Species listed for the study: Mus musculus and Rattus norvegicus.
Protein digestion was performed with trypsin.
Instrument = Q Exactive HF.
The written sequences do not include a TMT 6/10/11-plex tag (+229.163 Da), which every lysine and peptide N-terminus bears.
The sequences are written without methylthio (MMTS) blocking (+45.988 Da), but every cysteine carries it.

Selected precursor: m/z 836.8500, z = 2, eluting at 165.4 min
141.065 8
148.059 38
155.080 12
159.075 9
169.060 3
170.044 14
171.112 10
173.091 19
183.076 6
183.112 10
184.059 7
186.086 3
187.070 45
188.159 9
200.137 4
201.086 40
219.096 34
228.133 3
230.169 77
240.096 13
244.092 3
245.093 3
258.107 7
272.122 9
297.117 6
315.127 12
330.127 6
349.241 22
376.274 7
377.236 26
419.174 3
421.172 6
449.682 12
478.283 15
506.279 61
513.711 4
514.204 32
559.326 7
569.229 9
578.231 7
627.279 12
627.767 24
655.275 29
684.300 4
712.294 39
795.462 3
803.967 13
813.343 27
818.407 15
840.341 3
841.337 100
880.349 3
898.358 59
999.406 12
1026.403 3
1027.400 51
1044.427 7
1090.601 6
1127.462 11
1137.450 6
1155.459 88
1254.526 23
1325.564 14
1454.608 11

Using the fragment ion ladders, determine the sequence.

Taking the precursor at m/z 836.8500 with its charge of 2+, we get a neutral mass of 1671.685 Da.

y series from the C-terminal end, starting value H2O + H+ (19.018):
y1 148.059: +129.041 = E
y2 219.096: +71.037 = A
y4 419.174: +200.078 = a mass that would fit A + E
From the end of the y ladder to the whole peptide (MH+): 1253.52 = a gap that this step does not resolve

Take a proton (1.007) as the start and read the b series from the N-terminus:
b1 377.236: +376.229 = F with the terminal +229.16
b2 506.279: +129.043 = E
b3 655.275: +148.996 = C(+45.99)
b4 712.294: +57.019 = G
b5 841.337: +129.043 = E
b6 898.358: +57.021 = G
b7 1027.400: +129.042 = E
b8 1155.459: +128.059 = Q
b9 1254.526: +99.067 = V
b10 1325.564: +71.038 = A
b11 1454.608: +129.044 = E
Last b -> MH+ - H2O (whole peptide): 200.07 = a mass that would fit A + E

The matching peptide is FECGEGEQVAEAE; 1671.696 Da is its calculated mass.

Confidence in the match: 99%
Peak labels:
148.06: y1+
219.10: y2+
419.17: y4+
377.24: b1+
506.28: b2+
655.28: b3+
712.29: b4+
841.34: b5+
898.36: b6+
1027.40: b7+
1155.46: b8+
1254.53: b9+
1325.56: b10+
1454.61: b11+
201.09: y2-H2O+
330.13: y3-H2O+
880.35: b6-H2O+
1137.45: b8-H2O+
349.24: a1+
478.28: a2+
627.28: a3+
684.30: a4+
813.34: a5+
999.41: a7+
1127.46: a8+
159.08: internal-GE-CO
169.06: internal-GE-H2O
171.11: internal-VA
187.07: internal-GE
200.14: internal-QV-CO
228.13: internal-QV
240.10: internal-EQ-H2O
244.09: internal-GEG
258.11: internal-EQ
272.12: internal-AEA
297.12: internal-GEQ-H2O
315.13: internal-GEQ
230.17: whole tag